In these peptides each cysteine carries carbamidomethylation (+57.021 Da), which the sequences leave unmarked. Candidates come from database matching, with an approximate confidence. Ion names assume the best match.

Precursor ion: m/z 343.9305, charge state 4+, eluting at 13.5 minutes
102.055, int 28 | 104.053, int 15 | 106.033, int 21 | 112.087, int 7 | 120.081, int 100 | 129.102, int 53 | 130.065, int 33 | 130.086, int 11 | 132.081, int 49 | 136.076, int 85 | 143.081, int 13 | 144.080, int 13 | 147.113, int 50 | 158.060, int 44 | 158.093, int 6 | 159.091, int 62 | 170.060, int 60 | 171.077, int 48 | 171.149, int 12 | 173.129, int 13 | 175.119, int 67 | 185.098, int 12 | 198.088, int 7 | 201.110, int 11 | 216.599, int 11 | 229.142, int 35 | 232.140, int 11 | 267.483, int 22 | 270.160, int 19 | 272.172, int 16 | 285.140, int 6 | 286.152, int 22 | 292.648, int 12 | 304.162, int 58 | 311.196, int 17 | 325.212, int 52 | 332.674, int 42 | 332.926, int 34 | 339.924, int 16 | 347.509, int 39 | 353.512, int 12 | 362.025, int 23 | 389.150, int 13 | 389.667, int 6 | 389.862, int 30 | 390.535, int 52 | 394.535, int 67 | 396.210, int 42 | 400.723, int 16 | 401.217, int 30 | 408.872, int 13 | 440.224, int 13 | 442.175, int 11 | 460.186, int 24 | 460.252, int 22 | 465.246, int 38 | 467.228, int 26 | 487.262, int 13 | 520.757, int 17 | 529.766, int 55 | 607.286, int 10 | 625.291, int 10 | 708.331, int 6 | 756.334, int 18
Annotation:
mz,ion
175.12,y1+
304.16,y2+
401.22,y3+
201.11,y3++
229.14,y5+++
400.72,y6++
267.48,y6+++
465.25,y7++
529.77,y8++
353.51,y8+++
396.21,y9+++
158.09,b2++
286.15,y2-H2O+
520.76,y8-H2O++
102.06,imm(E)
112.09,imm(R-NH3)
159.09,imm(W)
Candidate: WKEEDRKPER (99%)
Molecular formula: C59H93N19O19
Monoisotopic mass: 1371.6895 Da
Error: +2.5 ppm
Cleavages seen: 8 of 9
Source protein: Zinc finger CCCH domain-containing protein 13 (ZC3H13, Q5T200)
Species: Homo sapiens
Residues whose order the peaks leave open: R6-K7

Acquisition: The sample was obtained from Homo sapiens. Sample details: strain: HEK293T; material: cells. Protease: trypsin. Peptides were fragmented with HCD.